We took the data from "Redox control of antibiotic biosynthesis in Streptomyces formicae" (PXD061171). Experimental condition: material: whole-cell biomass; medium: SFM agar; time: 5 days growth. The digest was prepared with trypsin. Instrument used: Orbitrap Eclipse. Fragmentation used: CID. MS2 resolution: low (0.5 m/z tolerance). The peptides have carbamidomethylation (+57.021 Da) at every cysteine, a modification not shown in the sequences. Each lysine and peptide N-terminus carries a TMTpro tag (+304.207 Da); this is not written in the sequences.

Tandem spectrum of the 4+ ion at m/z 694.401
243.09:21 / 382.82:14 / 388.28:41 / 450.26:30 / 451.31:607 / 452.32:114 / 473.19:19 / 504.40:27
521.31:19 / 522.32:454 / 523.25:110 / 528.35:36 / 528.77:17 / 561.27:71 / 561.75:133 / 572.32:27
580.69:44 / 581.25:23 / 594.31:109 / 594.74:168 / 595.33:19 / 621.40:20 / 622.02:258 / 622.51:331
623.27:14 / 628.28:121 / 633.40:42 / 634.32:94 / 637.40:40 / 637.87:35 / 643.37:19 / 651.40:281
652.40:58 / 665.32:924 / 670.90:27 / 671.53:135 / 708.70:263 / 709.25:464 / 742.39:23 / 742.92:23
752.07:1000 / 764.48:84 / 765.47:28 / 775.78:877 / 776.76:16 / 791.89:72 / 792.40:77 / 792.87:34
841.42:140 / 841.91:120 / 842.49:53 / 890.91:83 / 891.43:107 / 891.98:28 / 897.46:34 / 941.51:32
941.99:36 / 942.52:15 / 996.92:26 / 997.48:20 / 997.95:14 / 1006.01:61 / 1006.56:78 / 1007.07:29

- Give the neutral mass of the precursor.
  The expression (m/z − 1.00728) × 4 evaluates to 2773.575 Da.

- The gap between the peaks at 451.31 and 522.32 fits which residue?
  Taking the difference yields 71.01, in agreement with alanine (A), residue mass 71.04.

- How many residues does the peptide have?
  The peptide has 19 residues.

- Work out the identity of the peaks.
  451.31: y1 +K, 522.32: y2 +A, 651.40: y3 +E, 764.48: y4 +L, 791.89: b11(2+), 841.42: b12(2+) +V, 891.43: b13(2+) +V, 941.51: b14(2+) +T, 1006.01: b15(2+) +E, 504.40: y2-H2O, 633.40: y3-H2O, 634.32: y3-NH3, 523.25: y2 13C, 652.40: y3 13C, 765.47: y4 13C

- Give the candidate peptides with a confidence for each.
  FDEHEVVLPIVVVTELEAK
Probability correct: 99%